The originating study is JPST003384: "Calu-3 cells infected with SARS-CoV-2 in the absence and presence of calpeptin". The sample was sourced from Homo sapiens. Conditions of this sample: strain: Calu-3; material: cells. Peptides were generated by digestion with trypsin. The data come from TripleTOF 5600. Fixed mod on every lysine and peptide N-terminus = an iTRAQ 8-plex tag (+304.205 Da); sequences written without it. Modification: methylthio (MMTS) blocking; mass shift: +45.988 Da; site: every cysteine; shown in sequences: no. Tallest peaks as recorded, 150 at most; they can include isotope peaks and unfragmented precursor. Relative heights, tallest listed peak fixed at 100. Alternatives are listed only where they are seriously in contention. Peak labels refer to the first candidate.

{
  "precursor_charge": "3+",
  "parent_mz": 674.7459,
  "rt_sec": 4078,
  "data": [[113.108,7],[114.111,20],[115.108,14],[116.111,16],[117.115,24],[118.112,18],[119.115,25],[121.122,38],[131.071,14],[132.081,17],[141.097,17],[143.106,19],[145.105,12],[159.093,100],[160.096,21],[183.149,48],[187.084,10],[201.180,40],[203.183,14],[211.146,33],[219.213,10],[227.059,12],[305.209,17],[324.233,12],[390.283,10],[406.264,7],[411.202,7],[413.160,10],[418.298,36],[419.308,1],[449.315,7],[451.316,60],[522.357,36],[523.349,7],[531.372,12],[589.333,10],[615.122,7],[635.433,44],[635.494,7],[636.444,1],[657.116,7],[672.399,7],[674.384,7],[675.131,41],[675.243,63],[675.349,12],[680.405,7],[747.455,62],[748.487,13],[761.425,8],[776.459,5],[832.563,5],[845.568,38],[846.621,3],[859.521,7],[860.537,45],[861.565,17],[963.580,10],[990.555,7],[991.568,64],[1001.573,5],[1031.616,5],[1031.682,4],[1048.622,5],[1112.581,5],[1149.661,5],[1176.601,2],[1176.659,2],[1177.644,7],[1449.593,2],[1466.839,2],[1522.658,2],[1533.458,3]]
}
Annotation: 159.093 (immonium W); 991.568 (b6); 747.455 (b4); 451.316 (y1); 860.537 (b5); 635.433 (y3); 121.122 (reporter); 845.568 (y5); 522.357 (y2); 418.298 (b1); 119.115 (reporter); 117.115 (reporter); 160.096 (immonium W M+1); 114.111 (reporter); 118.112 (reporter); 305.209 (tag ion); 116.111 (reporter); 115.108 (reporter); 531.372 (b2); 963.580 (a6); 113.108 (reporter); 1177.644 (b7); 1149.661 (a7)
Sequences that fit:
* ILTDIMWPIIAK - 0.99
Chemical formula: C82[13C]14H160N20[15N]2O22S
Error: -2.5 ppm
Explained intensity: 56%
Cleavages seen: 9 of 11
From protein: Bifunctional coenzyme A synthase (COASY, Q13057)
Observed mass: 2021.216 Da
Residues the ladder does not order: T3-D4, P8-I9